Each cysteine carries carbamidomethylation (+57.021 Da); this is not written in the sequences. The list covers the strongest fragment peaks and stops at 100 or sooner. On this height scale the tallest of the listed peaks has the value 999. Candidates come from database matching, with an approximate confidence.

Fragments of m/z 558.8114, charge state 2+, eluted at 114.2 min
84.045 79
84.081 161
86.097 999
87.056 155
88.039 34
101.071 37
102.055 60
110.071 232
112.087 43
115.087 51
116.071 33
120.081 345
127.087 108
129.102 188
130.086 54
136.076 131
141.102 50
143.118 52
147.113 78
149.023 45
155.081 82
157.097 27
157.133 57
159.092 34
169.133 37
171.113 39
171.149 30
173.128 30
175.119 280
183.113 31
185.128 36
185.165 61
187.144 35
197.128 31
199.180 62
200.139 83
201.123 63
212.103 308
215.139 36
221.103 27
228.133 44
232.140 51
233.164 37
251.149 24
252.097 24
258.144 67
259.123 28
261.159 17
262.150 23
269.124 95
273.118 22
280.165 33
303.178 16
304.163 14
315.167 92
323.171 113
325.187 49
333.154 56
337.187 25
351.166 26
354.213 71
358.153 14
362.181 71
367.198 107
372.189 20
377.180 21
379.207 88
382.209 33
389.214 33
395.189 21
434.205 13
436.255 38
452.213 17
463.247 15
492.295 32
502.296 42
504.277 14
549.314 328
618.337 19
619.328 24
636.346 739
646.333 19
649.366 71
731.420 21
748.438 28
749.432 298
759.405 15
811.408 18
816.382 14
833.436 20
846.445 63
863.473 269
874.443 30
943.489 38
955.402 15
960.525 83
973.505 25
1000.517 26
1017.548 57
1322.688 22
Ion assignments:
immonium L/I 86.097
immonium N 87.056
immonium R-NH3 112.087
immonium F 120.081
internal GP-CO 127.087
a_2 129.102
internal GL-CO 143.118
internal GP 155.081
b_2 157.097
internal GL 171.113
internal LS-CO 173.128
y_1 175.119
internal LS-H2O 183.113
internal NL-CO 200.139
internal LS 201.123
internal PN 212.103
internal NL 228.133
y_2 232.140
internal LF-CO 233.164
internal LSG 258.144
internal LF 261.159
internal GPN 269.124
internal NLS 315.167
internal PNL 325.187
b_4-NH3 351.166
y_3-NH3 362.181
internal NLSG 372.189
y_3 379.207
internal GPNL 382.209
y_4 492.295
y_5 549.314
y_6-H2O 618.337
y_6 636.346
y_7-H2O 731.420
y_7 749.432
y_8-NH3 846.445
y_8 863.473
y_9 960.525
y_10-NH3 1000.517
y_10 1017.548
Peptide call: VGPNLSGLFGR
Est. probability: 0.99
Mods: none
Precursor error: -0.4 ppm
Intensity explained: 68%
Bond coverage: 10 of 10
Neutral mass: 1115.608 Da
Apparently also in the isolation window: KIEDNDTLVFIVDR [z=3] - y_3 389.214, y_4 502.296, y_5 649.366, y_6 748.438

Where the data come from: Sample source (organism): Schistosoma mansoni. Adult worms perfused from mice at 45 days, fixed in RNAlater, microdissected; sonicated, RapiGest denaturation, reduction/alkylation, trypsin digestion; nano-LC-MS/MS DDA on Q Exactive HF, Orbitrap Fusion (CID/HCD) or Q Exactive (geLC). Experimental condition: material: male head; time: adult, 45 days after mouse infection; sex: male. The protease here was trypsin.